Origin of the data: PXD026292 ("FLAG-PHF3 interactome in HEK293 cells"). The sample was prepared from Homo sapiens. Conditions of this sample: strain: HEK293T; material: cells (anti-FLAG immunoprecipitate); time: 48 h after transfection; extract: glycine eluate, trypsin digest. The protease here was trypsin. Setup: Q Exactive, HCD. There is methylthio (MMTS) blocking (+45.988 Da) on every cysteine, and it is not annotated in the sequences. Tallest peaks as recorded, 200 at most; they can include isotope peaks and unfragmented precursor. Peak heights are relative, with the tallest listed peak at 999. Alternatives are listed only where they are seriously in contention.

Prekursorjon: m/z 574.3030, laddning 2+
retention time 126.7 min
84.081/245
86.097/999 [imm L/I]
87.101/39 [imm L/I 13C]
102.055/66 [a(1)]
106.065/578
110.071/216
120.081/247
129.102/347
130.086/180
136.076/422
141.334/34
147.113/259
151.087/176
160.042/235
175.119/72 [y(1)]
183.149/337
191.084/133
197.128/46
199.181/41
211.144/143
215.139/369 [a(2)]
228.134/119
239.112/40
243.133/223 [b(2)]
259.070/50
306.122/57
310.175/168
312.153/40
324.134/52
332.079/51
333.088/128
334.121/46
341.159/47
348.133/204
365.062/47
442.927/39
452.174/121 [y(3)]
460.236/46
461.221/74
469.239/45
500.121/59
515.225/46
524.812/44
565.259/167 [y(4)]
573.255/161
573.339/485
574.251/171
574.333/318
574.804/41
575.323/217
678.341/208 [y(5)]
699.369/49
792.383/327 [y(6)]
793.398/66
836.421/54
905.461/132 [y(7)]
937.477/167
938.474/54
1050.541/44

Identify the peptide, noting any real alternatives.
ELINLIQCR
Assignment confidence: almost certain

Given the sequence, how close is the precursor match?
The m/z should be 574.3017 in theory, so the error is +2.2 ppm.

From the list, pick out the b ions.
b2.

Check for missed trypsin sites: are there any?
Zero.